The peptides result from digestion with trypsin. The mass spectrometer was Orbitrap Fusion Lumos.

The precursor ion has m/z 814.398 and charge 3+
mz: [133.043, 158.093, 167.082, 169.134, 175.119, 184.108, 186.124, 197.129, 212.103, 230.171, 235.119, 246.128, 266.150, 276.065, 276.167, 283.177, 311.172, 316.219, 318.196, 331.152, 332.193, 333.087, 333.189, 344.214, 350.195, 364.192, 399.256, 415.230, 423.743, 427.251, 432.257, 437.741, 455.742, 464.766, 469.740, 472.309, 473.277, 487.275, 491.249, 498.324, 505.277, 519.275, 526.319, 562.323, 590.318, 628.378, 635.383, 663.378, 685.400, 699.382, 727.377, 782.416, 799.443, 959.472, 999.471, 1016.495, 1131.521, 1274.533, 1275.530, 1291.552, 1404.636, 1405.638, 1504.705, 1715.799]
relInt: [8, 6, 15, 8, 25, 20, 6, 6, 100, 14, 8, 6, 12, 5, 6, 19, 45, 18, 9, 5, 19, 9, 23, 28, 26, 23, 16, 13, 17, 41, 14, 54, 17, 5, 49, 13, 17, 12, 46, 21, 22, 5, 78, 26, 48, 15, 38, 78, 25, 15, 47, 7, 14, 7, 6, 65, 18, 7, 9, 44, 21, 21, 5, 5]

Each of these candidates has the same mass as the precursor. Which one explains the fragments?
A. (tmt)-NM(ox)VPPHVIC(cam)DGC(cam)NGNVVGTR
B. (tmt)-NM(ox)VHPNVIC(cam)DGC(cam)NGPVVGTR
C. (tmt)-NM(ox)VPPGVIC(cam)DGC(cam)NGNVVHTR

Option B, (tmt)-NM(ox)VHPNVIC(cam)DGC(cam)NGPVVGTR.

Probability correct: 99%
Ion assignments: C(cam) immonium (133.043), y1-NH3 (158.093), int. PV-CO (169.134), y1 (175.119), int. PN-CO (184.108), int. PV (197.129), int. PN (212.103), intact tag (230.171), int. HP (235.119), int. C(cam)D (276.065), y2 (276.167), int. PNV (311.172), a1 (316.219), int. C(cam)DG (333.087), y3 (333.189), b1 (344.214), b4^2 (364.192), y4-NH3 (415.230), b2-CH4SO (427.251), y4 (432.257), b6^2 (469.740), b2 (491.249), b7^2 (519.275), b3-CH4SO (526.319), a3 (562.323), b3 (590.318), y6 (628.378), b4-CH4SO (663.378), y7 (685.400), a4 (699.382), b4 (727.377), y8-NH3 (782.416), y8 (799.443), y9 (959.472), y10-NH3 (999.471), y10 (1016.495), y11 (1131.521), y12-NH3 (1274.533), y12-NH3 iso1 (1275.530), y12 (1291.552), y13 (1404.636), y13 iso1 (1405.638)